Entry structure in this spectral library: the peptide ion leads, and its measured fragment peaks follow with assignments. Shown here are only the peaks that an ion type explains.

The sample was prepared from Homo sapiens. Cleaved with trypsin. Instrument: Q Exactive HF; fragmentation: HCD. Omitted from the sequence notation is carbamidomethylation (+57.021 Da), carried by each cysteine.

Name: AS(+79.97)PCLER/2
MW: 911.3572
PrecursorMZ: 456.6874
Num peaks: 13
112.088 3 imm. R-NH3
141.066 16 b2-H3PO4
158.093 4 y1-NH3
175.120 45 y1
239.044 6 b2
286.152 9 y2-H2O
304.163 14 y2
337.669 49 y5 2+
372.181 7 y6-H3PO4 2+
407.699 71 p-H3PO4 2+
417.247 40 y3
577.279 100 y4
674.332 37 y5
Certainty: near certain, 99%